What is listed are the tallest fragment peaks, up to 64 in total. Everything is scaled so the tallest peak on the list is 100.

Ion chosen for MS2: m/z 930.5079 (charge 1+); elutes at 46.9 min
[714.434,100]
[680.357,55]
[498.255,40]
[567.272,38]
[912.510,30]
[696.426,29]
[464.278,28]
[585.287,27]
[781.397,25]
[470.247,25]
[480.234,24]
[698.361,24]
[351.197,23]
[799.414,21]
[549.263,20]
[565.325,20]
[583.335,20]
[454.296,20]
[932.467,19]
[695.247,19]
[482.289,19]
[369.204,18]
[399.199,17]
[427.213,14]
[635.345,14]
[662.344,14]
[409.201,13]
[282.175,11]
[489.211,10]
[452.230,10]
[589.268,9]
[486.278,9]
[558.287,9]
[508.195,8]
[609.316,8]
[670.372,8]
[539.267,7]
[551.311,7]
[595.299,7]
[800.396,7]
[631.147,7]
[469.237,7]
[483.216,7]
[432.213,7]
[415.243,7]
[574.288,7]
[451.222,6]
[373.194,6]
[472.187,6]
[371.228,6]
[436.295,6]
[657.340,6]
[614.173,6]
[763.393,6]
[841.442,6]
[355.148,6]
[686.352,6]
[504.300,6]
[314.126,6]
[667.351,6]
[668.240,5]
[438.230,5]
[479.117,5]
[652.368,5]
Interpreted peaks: 504.30 y5, 714.43 y7 +PL, 314.13 b3 +SEP, 427.21 b4 +L, 498.26 b5 +A, 585.29 b6 +S, 698.36 b7 +L, 799.41 b8 +T, 415.24 y4-H2O, 486.28 y5-H2O, 696.43 y7-H2O, 409.20 b4-H2O, 480.23 b5-H2O, 567.27 b6-H2O, 680.36 b7-H2O, 781.40 b8-H2O, 670.37 a7, 912.51 prec-H2O, 282.18 int(PLA), 482.29 int(PLASL), 583.34 int(PLASLT)
Peptide call: SEPLASLTL
Estimated probability: 0.99
Not ruled out: n/a
Modified residues: none | Intensity explained: 54% | Protein match: Sialoadhesin (SIGLEC1, Q9BZZ2) | Residues: 1558-1566 | Taxon: Homo sapiens | Observed mass: 929.501 Da

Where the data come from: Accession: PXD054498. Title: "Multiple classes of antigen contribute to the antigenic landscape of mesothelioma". Source species: Homo sapiens. Sample details: material: pleural effusion cells; clinical group: epithelioid malignant pleural mesothelioma; extract: HLA class I peptides (W6/32 immunoprecipitation). Protease treatment was omitted before the peptides were measured. Instrument | Bruker Daltonics timsTOF series.